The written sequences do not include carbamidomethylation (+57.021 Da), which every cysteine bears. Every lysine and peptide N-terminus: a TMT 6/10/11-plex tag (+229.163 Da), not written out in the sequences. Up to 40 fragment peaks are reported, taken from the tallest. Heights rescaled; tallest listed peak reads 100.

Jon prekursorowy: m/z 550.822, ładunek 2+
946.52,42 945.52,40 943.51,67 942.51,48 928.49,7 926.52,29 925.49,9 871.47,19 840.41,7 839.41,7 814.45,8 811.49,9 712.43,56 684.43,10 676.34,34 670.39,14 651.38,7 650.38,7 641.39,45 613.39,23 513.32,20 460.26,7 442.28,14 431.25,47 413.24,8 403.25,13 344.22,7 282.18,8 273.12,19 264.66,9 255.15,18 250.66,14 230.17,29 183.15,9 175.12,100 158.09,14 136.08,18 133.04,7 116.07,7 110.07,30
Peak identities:
  175.12 y1
  460.26 y4
  670.39 y6
  814.45 y8
  344.22 b2
  431.25 b3
  641.39 b5
  712.43 b6
  811.49 b7
  926.52 b8
  158.09 y1-NH3
  273.12 y2-NH3
  413.24 b3-H2O
  403.25 a3
  613.39 a5
  684.43 a6
  282.18 int. PIA
  230.17 whole tag
Interpretation: GGSPIAVDR
Confidence: confident, 99%
Not ruled out: none in contention
Elemental formula: C44[13C]4H82N13[15N]O15
Explained intensity: 50%
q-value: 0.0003
Source protein: ATP-dependent 6-phosphofructokinase (pfkA, B8FUE2)
Protein's organism: Desulfitobacterium hafniense

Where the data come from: Taxonomy: Desulfitobacterium hafniense DCB-2. The sample: strain: DCB-2; material: cells; extract: OFF-Gel peptide fraction; fraction: 05. Protein digestion was performed with trypsin. Fragmentation: HCD; instrument: Orbitrap Fusion Lumos.